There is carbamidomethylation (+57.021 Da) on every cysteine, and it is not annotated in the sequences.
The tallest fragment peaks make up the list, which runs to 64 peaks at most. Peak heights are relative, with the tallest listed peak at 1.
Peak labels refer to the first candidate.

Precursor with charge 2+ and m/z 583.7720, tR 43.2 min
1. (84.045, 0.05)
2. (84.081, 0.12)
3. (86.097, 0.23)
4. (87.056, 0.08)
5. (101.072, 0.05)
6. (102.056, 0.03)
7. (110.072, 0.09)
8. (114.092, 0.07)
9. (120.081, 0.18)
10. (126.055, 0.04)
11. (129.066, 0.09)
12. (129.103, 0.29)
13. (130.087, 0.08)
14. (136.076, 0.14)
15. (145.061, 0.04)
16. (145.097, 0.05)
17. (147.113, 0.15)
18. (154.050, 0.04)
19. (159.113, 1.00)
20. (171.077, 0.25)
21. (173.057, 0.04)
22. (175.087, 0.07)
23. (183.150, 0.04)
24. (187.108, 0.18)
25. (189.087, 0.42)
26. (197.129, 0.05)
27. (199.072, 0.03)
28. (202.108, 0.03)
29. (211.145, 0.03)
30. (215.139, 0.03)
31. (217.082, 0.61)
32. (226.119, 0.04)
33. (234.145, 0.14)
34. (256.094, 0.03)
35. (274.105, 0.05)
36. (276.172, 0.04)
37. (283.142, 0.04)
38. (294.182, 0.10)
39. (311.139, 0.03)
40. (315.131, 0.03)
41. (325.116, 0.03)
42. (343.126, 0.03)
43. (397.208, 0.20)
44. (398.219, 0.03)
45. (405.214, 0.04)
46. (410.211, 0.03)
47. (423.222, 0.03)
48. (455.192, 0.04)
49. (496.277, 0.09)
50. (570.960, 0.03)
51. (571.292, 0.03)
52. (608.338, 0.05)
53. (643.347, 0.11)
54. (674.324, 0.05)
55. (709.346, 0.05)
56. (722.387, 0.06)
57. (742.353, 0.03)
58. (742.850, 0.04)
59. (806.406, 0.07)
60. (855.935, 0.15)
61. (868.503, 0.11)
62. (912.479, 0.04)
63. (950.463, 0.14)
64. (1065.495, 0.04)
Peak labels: y(1) (147.113), y(2) (234.145), y(6) (709.346), y(7) (806.406), y(9) (950.463), b(2) (217.082), b(3) (274.105), y(1)-H2O (129.103), y(1)-NH3 (130.087), b(2)-H2O (199.072), b(3)-H2O (256.094), b(4)-H2O (343.126), a(1) (102.056), a(2) (189.087), Imm-E-H2O (84.045), Imm-K-NH3 (84.081), Imm-Q (101.072), Imm-F (120.081)
Suggested sequence: ESGSPAQEFSK
Conf.: near certain, 98%
Other contenders: none found
Chemical formula: C49H75N13O20 | Monoisotopic mass: 1165.5251 Da | Precursor mass error: +3.7 ppm | Species: Mus musculus | Order not shown by the fragments: E1-S2, A6-F9

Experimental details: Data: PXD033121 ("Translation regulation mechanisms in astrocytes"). Sample origin: Mus musculus. Digestion was done with trypsin. Setup: Q Exactive HF, HCD.